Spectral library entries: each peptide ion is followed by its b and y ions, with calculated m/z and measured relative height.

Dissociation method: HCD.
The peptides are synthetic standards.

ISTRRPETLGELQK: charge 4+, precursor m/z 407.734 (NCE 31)
471.262:100% <b8²⁺>
556.315:94% <b10²⁺>
620.836:64% <b11²⁺>
420.738:46% <b7²⁺>
147.113:32% <y1>
388.255:30% <y3>
574.320:28% <y5>
527.804:21% <b9²⁺>
505.614:17% <y13³⁺>
458.272:15% <b4>
275.171:14% <y2>
517.298:11% <y4>
201.123:9% <b2>
414.226:9% <b11³⁺>
194.631:5% <y3²⁺>
259.153:5% <y4²⁺>
459.251:4% <y8²⁺>
307.690:2% <b5²⁺>
314.510:2% <b8³⁺>
476.604:2% <y12³⁺>
677.378:2% <b12²⁺>

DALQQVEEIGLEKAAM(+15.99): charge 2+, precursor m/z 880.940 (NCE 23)
735.371:100% <y7>
1106.540:50% <y10>
655.341:40% <b6>
1026.510:32% <b9>
166.053:31% <y1>
237.090:29% <y2>
731.366:29% <y13²⁺>
848.455:28% <y8>
556.273:27% <b5>
913.426:26% <b8>
436.222:24% <y4>
565.265:24% <y5>
1205.608:22% <y11>
300.155:21% <b3>
977.497:20% <y9>
428.214:19% <b4>
787.908:16% <y14²⁺>
798.417:16% <b15²⁺>
678.349:15% <y6>
784.384:15% <b7>
308.127:14% <y3>
1333.667:14% <y12>
762.899:9% <b14²⁺>
1083.532:9% <b10>
187.071:6% <b2>
1196.616:6% <b11>
667.337:5% <y12²⁺>
727.380:4% <b13²⁺>
1325.658:4% <b12>
1595.828:3% <b15>
823.427:2% <y15²⁺>
1461.725:1% <y13>

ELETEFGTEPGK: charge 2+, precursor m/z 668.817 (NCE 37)
301.187:100% <y3>
204.134:15% <y2>
588.299:15% <y6>
735.367:15% <y7>
243.134:12% <b2>
147.113:8% <y1>
430.230:5% <y4>
965.457:5% <y9>
864.410:4% <y8>
531.277:3% <y5>
1094.500:3% <y10>
372.177:2% <b3>

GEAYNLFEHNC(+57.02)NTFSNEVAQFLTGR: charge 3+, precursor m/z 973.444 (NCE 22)
792.436:100% <y7>
1014.413:60% <b17²⁺>
891.505:59% <y8>
333.188:50% <y3>
721.399:41% <y6>
593.341:40% <y5>
1221.622:39% <y11>
1063.947:34% <b18²⁺>
232.140:31% <y2>
446.272:30% <y4>
775.820:29% <b13²⁺>
849.354:21% <b14²⁺>
1134.590:21% <y10>
1020.547:19% <y9>
1099.466:18% <b19²⁺>
1136.016:15% <y19²⁺>
892.870:14% <b15²⁺>
1368.691:14% <y12>
1163.495:13% <b20²⁺>
1293.571:13% <b22²⁺>
1237.029:11% <b21²⁺>
949.892:10% <b16²⁺>
684.849:9% <y12²⁺>
1249.579:9% <y21²⁺>
1192.558:8% <y20²⁺>
1344.095:8% <b23²⁺>
187.071:7% <b2>
258.108:7% <b3>
1062.482:7% <y18²⁺>
611.315:6% <y11²⁺>
648.299:6% <b6>
1550.633:5% <b13>
175.119:4% <y1>
567.799:4% <y10²⁺>
725.296:4% <b12²⁺>
735.373:4% <y13²⁺>
924.410:4% <b8>
1449.585:4% <b12>
421.172:3% <b4>
535.215:3% <b5>
795.367:3% <b7>
872.410:3% <y15²⁺>
1175.512:3% <b10>
1331.111:3% <y22²⁺>
1469.738:3% <y13>
1697.701:3% <b14>
668.275:2% <b11²⁺>
929.431:2% <y16²⁺>
1061.469:2% <b9>
1366.630:2% <y23²⁺>
1372.606:2% <b24²⁺>
361.203:1% <y6²⁺>

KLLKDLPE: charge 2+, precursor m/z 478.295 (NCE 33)
245.113:100% <y2>
827.487:35% <y7>
414.247:25% <y7²⁺>
714.403:16% <y6>
711.476:15% <b6>
242.186:10% <b2>
355.270:6% <b3>
358.197:6% <y3>
404.768:6% <b7²⁺>
601.319:6% <y5>
598.392:5% <b5>
357.705:4% <y6²⁺>
483.365:4% <b4>
148.060:1% <y1>

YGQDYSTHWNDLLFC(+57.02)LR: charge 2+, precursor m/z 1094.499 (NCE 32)
1236.619:100% <y9>
1050.540:73% <y8>
821.470:68% <y6>
1373.678:56% <y10>
595.302:46% <y4>
862.914:35% <y13²⁺>
952.380:34% <b8>
448.234:33% <y3>
464.178:33% <b4>
708.386:32% <y5>
175.119:30% <y1>
1474.726:27% <y11>
1561.758:27% <y12>
936.497:22% <y7>
687.343:21% <y10²⁺>
1012.968:18% <y16²⁺>
781.383:17% <y12²⁺>
920.428:17% <y14²⁺>
1367.529:17% <b11>
1138.459:16% <b9>
288.203:11% <y2>
349.151:11% <b3>
627.241:9% <b5>
1593.697:8% <b13>
737.867:7% <y11²⁺>
984.457:7% <y15²⁺>
1252.502:7% <b10>
1480.613:7% <b12>
1724.821:6% <y13>
714.273:5% <b6>
221.092:4% <b2>
815.321:4% <b7>
1740.765:4% <b14>
1839.848:3% <y14>
684.268:2% <b11²⁺>

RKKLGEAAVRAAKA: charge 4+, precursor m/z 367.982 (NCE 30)
263.695:100% <b4²⁺>
417.926:98% <b12³⁺>
413.298:92% <b3>
472.270:85% <y10²⁺>
207.153:63% <b3²⁺>
460.625:52% <b13³⁺>
370.568:50% <b10³⁺>
356.727:48% <b6²⁺>
686.431:48% <y7>
757.468:46% <y8>
379.238:44% <y8²⁺>
394.247:42% <b11³⁺>
427.764:40% <b8²⁺>
626.386:37% <b12²⁺>
392.245:35% <b7²⁺>
343.719:33% <y7²⁺>
615.394:33% <y6>
285.203:29% <b2>
292.206:25% <b5²⁺>
218.150:23% <y2>
443.759:21% <y9²⁺>
516.325:13% <y5>
360.224:12% <y4>
528.812:12% <y11²⁺>
590.867:12% <b11²⁺>
477.298:10% <b9²⁺>
555.349:10% <b10²⁺>
943.532:10% <y10>
289.187:8% <y3>
143.105:6% <b2²⁺>
145.097:6% <y3²⁺>

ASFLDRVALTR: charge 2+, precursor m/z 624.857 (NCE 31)
358.232:100% <y6²⁺>
175.119:58% <y1>
559.356:17% <y5>
1074.594:17% <b10>
159.076:16% <b2>
973.547:14% <b9>
860.462:13% <b8>
306.145:11% <b3>
460.288:10% <y4>
589.338:6% <y10²⁺>
276.167:5% <y2>
415.746:4% <y7²⁺>
472.288:4% <y8²⁺>
690.357:4% <b6>

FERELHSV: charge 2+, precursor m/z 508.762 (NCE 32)
406.706:100% <b6²⁺>
675.346:78% <b5>
450.222:76% <b7²⁺>
205.118:50% <y2>
812.405:43% <b6>
562.262:28% <b4>
118.086:17% <y1>
342.177:11% <y3>
277.118:7% <b2>
740.405:7% <y6>
370.706:5% <y6²⁺>
433.219:5% <b3>
869.448:4% <y7>
338.177:3% <b5²⁺>

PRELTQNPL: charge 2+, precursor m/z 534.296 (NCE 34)
229.155:100% <y2>
839.437:85% <b7>
725.394:29% <b6>
597.336:10% <b5>
420.222:7% <b7²⁺>
496.288:7% <b4>
254.161:4% <b2>
343.198:4% <y3>
363.201:3% <b6²⁺>
383.204:3% <b3>
468.749:3% <b8²⁺>
132.102:2% <y1>
299.171:2% <b5²⁺>
572.304:2% <y5>

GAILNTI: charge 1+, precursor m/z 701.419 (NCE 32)
242.150:100% <b3>
355.234:13% <b4>
347.193:7% <y3>
132.102:6% <y1>
570.325:3% <b6>
460.277:2% <y4>

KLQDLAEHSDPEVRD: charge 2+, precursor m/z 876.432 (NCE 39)
615.310:100% <y5>
389.214:30% <y3>
954.428:9% <y8>
1154.507:6% <y10>
370.245:5% <b3>
485.272:5% <b4>
817.369:5% <y7>
1083.470:5% <y9>
290.146:4% <y2>
242.186:3% <b2>
477.717:3% <y8²⁺>
1137.553:3% <b10>
1267.591:3% <y11>
468.251:2% <b8²⁺>
669.393:2% <b6>
730.337:2% <y6>
798.436:2% <b7>
1382.618:2% <y12>
569.280:1% <b10²⁺>
935.495:1% <b8>

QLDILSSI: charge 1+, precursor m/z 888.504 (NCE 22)
583.345:100% <b5>
470.261:95% <b4>
670.377:56% <b6>
757.409:46% <b7>
357.177:33% <b3>
419.250:11% <y4>
242.150:10% <b2>
532.334:10% <y5>
647.361:9% <y6>
306.166:6% <y3>
219.134:2% <y2>